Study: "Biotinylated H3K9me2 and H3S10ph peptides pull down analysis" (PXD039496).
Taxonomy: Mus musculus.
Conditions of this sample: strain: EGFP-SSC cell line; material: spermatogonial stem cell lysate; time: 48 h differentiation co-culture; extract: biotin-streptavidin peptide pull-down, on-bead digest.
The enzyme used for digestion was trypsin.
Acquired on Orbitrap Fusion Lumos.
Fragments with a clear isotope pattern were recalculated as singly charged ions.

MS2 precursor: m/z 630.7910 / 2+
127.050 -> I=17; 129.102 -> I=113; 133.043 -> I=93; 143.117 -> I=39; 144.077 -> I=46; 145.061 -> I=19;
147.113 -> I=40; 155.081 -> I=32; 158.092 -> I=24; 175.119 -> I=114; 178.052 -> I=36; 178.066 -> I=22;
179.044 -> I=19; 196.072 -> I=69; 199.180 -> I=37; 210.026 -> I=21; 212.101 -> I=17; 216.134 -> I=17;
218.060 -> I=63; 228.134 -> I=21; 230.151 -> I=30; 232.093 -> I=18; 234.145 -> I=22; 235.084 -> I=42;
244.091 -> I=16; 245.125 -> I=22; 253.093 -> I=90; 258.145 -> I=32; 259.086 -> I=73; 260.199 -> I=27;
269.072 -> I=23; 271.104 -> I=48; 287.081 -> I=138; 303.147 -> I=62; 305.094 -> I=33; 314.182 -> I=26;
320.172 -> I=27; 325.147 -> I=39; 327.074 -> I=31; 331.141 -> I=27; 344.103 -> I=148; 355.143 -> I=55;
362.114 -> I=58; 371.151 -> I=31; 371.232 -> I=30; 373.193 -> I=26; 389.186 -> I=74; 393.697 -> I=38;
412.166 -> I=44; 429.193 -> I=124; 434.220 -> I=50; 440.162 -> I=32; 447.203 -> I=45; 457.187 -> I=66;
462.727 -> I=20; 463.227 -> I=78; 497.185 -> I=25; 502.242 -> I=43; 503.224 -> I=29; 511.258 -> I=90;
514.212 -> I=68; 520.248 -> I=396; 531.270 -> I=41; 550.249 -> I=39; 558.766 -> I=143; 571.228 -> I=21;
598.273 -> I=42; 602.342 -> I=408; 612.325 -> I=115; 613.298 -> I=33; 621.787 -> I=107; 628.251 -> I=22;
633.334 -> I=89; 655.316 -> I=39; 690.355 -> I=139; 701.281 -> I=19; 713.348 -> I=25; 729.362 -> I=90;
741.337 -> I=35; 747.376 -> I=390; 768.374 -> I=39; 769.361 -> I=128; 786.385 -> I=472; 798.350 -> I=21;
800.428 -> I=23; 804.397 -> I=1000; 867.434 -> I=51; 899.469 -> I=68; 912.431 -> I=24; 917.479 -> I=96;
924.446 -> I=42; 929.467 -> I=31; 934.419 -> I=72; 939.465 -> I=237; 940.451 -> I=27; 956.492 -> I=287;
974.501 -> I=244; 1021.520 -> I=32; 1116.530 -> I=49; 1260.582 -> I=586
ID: unassigned
Observed mass: 1259.567 Da